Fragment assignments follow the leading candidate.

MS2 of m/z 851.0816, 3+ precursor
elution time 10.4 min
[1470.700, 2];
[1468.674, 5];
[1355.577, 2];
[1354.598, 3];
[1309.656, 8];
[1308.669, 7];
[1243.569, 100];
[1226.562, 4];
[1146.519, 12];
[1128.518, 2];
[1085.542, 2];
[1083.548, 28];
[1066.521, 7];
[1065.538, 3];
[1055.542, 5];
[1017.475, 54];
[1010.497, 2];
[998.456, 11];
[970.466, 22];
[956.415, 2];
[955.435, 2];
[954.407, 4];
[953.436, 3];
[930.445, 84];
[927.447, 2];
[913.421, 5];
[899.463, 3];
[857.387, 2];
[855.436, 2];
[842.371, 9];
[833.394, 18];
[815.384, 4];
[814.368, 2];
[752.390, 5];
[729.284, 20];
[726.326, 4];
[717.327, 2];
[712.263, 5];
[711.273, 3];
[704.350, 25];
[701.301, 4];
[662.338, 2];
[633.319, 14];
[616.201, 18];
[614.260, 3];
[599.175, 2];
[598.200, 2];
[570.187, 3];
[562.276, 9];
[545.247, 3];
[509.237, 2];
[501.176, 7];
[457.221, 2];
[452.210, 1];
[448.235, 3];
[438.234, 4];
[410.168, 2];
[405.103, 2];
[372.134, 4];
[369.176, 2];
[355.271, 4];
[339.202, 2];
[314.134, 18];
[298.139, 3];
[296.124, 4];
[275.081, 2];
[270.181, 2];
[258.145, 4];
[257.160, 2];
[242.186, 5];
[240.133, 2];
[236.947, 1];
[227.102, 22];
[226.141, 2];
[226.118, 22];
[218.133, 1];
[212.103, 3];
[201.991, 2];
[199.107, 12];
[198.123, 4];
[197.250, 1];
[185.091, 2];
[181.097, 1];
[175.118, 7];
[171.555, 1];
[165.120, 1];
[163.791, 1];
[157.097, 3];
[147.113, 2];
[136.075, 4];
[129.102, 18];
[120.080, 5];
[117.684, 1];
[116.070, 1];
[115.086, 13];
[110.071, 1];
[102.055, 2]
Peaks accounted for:
* 175.118 = y1
* 448.235 = y3
* 562.276 = y4
* 704.350 = y6
* 833.394 = y7
* 930.445 = y8
* 1017.475 = y9
* 509.237 = y9++
* 1146.519 = y10
* 1243.569 = y11
* 1468.674 = y13
* 913.421 = y16++
* 242.186 = b2
* 355.271 = b3
* 855.436 = b7
* 970.466 = b8
* 1083.548 = b9
* 1308.669 = b11
* 545.247 = y4-NH3
* 815.384 = y7-H2O
* 1128.518 = y10-H2O
* 1354.598 = y12-NH3
* 726.326 = y13-NH3++
* 953.436 = b8-NH3
* 1065.538 = b9-H2O
* 1066.521 = b9-NH3
* 157.097 = SP-CO internal
* 185.091 = SP internal
* 198.123 = PQ-CO internal
* 199.107 = PE-CO internal
* 212.103 = PN internal
* 226.118 = PQ internal
* 227.102 = PE internal
* 275.081 = NC(+57.02) internal
* 296.124 = PES-H2O internal
* 298.139 = PEA internal
* 314.134 = PES internal
* 339.202 = LPQ internal
* 369.176 = PEAA internal
* 372.134 = PNC(+57.02) internal
* 452.210 = PQPE internal
* 501.176 = PNC(+57.02)E internal
* 616.201 = PNC(+57.02)ED internal
* 729.284 = PNC(+57.02)EDL internal
* 102.055 = immonium E
Proposed peptide: LKLPNC(+57.02)EDLPQPESPEAANC(+57.02)IR
Confidence in the match: 0.99
Elemental formula: C107H175N31O37S2; Calculated mass: 2550.2207 Da; Error: +0.9 ppm; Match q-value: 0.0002; Precursor neutral mass: 2550.223 Da; Order not shown by the fragments: L1-K2, P4-C6, P10-Q11, C20-I21

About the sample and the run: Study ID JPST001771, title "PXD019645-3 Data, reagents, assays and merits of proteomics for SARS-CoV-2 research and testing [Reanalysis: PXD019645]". Sample details: material: cells. The peptides come from proteins digested with trypsin. MS instrument: Orbitrap Fusion Lumos.